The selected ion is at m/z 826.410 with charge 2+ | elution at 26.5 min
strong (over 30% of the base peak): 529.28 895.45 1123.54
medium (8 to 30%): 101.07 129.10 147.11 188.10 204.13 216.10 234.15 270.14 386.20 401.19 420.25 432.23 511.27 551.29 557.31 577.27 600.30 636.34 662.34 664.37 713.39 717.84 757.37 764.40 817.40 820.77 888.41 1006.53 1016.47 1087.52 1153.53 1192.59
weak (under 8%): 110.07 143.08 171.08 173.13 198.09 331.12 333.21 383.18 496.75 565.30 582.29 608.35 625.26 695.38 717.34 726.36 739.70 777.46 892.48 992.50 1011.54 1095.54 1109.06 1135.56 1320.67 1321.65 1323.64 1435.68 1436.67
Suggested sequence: SLQGLHQMPMPPMGK
How sure: 0.99
Modifications: none
Chemical formula: C71H118N20O19S3
Explained intensity: 56%
Bonds covered: 12 of 14
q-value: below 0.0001
Source protein: PDZ/DHR/GLGF domain protein (Amuc_1844, B2UN50)
Residues: 232-246
Organism: Akkermansia muciniphila
Ions assigned:
y1 +K: 147.11
y2 +G: 204.13
y4 +PM: 432.23
y5 +P: 529.28
y7 +PM: 757.37
y8 +M: 888.41
y9 +Q: 1016.47
y10 +H: 1153.53
y10^2: 577.27
y12 +GL: 1323.64
y13^2 +Q: 726.36
b4: 386.20
b6 +LH: 636.34
b7 +Q: 764.40
b8 +M: 895.45
b9 +P: 992.50
b9^2: 496.75
b10 +M: 1123.54
y1-H2O: 129.10
y13-NH3^2: 717.84
a2: 173.13
a6: 608.35
a10: 1095.54
p-H2O^2: 817.40
int. PPMG: 383.18
Imm-Q: 101.07
Imm-H: 110.07
Probably mixed in: NTDQGENDIIMSVSK/2 at m/z 825.89, with b2 216.10, y2 234.15, b3 331.12, y3 333.21, y4 420.25, y5 551.29, y6 664.37, y7 777.46, y8 892.48, y9 1006.53, y10 1135.56, y11 1192.59, y13 1435.68

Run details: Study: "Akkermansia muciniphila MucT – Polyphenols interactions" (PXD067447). Origin (species): Akkermansia muciniphila ATCC BAA-835. Protein cleavage by trypsin. The peptide ions were fragmented by HCD; the mass spectrometer was Orbitrap Exploris 480.